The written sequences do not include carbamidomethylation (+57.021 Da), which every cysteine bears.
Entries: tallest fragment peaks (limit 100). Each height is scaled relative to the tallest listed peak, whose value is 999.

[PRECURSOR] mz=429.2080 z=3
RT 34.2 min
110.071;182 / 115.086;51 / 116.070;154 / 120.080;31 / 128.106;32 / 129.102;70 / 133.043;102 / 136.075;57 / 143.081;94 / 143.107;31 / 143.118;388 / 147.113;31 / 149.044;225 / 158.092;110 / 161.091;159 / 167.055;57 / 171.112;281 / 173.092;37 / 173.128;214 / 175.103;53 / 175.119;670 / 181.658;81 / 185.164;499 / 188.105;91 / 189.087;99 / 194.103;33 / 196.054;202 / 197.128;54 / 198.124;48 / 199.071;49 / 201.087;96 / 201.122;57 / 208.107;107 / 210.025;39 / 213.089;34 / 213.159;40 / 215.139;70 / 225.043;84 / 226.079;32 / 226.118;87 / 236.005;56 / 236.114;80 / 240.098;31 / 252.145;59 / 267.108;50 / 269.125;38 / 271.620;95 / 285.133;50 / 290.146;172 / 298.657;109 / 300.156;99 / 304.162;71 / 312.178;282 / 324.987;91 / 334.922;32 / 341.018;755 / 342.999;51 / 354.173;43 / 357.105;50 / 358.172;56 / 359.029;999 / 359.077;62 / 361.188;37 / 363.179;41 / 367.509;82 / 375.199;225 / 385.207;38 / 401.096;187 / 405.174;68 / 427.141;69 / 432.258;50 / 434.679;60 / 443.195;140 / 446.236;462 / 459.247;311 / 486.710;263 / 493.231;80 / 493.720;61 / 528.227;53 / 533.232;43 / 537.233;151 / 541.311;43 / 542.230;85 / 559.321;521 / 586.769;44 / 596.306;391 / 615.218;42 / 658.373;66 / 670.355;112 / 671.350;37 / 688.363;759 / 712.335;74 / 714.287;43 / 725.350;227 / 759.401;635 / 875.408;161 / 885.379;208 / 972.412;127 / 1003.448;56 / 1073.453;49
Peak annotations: y1 +R = 175.119, y2 +H = 312.178, y3 +F = 459.247, y4 +H = 596.306, y4 2+ = 298.657, y5 +E = 725.350, y5 2+ = 363.179, y6 +C = 885.379, y6 2+ = 443.195, y7 +S = 972.412, y7 2+ = 486.710, y8 +T = 1073.453, y8 2+ = 537.233, y9 2+ +V = 586.769, b2 +LV = 213.159, y1-NH3 = 158.092, y4-NH3 2+ = 290.146, y5-H2O 2+ = 354.173, y6-NH3 2+ = 434.679, y8-H2O 2+ = 528.227, a2 = 185.164, int CEH = 427.141, immonium H = 110.071, immonium F = 120.080, immonium C(cam) = 133.043
Potential peptides:
- LVTSCEHFHR | near certain, 99%
Calculated mass: 1284.6033 Da | Precursor error: -0.9 ppm | Explained intensity: 31% | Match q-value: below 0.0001 | Protein: Uncharacterized protein Rv2411c (Rv2411c, P9WLA9) | Species: Mycobacterium tuberculosis | Precursor neutral mass: 1284.602 Da | Residues the ladder does not order: none

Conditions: The sample material stems from Mycobacterium tuberculosis H37Rv. Peptides were generated by digestion with trypsin. Run on Orbitrap Eclipse.